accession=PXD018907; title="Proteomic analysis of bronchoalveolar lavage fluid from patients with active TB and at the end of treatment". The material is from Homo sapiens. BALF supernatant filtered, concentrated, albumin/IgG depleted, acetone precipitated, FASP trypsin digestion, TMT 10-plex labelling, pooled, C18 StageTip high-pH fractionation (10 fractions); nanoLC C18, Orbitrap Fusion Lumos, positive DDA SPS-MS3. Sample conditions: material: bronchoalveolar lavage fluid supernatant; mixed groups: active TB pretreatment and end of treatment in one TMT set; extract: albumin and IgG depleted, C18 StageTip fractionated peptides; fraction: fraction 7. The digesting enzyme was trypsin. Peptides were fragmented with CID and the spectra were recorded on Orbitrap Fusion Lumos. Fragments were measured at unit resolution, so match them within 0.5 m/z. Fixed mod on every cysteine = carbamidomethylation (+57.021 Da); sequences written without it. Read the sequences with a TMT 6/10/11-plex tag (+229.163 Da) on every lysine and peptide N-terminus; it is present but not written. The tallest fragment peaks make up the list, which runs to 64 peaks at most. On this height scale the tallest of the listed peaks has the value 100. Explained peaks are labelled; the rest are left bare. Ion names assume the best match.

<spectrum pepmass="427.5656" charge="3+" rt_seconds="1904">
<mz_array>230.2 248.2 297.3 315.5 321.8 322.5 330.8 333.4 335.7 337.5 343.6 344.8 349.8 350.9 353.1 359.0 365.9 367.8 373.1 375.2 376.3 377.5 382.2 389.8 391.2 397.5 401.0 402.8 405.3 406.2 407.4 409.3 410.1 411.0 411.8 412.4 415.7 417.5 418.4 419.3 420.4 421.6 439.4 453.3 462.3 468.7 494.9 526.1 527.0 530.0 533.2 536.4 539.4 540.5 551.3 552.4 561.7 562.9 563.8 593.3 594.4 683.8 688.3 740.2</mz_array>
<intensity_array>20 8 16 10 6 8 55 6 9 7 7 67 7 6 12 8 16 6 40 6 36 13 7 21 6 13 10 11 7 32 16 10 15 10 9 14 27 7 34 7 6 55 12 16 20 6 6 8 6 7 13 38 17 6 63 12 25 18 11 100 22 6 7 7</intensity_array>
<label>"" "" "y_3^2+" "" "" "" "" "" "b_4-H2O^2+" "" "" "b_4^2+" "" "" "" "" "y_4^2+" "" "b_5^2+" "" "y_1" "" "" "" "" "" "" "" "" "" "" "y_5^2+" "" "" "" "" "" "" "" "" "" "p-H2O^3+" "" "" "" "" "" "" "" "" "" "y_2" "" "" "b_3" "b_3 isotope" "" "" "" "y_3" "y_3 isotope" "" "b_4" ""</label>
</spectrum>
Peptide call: FSSHGCK
Conf.: 99%
Molecular formula: C50[13C]8H91N13[15N]2O15S; Calculated monoisotopic mass: 1279.6749 Da; Error: +0.1 ppm; Bond coverage: 5 of 6; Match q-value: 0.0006; Measured neutral mass: 1279.675 Da; Residues the ladder does not order: F1-S2